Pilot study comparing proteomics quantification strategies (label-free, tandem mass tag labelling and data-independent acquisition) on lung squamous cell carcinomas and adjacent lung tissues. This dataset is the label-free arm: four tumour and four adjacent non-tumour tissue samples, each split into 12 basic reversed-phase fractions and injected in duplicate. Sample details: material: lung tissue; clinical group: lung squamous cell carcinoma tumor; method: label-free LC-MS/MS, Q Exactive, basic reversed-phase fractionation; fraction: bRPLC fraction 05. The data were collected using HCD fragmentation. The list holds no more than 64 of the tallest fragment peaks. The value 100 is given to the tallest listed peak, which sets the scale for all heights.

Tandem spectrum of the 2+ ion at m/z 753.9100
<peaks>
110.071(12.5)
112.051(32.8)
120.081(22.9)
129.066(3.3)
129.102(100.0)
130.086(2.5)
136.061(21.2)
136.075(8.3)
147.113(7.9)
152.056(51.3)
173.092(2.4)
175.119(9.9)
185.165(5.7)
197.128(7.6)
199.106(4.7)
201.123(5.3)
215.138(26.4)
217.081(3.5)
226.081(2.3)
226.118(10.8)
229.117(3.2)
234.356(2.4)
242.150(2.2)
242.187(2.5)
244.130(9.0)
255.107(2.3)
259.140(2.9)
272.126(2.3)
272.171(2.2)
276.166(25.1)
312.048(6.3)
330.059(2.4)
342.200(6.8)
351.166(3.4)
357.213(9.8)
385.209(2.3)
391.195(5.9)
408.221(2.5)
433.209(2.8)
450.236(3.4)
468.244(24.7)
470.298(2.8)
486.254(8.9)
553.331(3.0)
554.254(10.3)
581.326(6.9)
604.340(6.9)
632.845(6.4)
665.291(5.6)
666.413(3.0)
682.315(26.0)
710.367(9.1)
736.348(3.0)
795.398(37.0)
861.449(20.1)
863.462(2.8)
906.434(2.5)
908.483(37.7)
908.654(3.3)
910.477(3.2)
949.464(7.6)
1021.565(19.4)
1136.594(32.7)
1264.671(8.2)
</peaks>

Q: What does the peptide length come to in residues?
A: Residue count: 12.

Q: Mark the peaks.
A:
- y2, 276.166
- y3, 391.195
- y4, 554.254
- y5, 682.315
- y6, 795.398
- y7, 908.483
- y8, 1021.565
- y9, 1136.594
- y10++, 632.845
- b4, 486.254
- y2-NH3, 259.140
- y5-NH3, 665.291
- b4-H2O, 468.244
- b5-H2O, 581.326
- a2, 215.138
- internal DIL, 342.200
- internal IKD, 357.213
- internal IKDI, 470.298
- immonium Y, 136.075

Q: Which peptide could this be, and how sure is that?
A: EIKDILIQYDRT, probability 0.99

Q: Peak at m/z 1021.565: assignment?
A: Identity of m/z 1021.565: y8 - the last 8 residues (ILIQYDRT), charge 1+.

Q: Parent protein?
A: Small ribosomal subunit protein uS9 (RPS16, P62249), residues 107 to 118.

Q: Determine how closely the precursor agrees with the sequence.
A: The calculated m/z comes out at 753.9118, for an error of -2.3 ppm.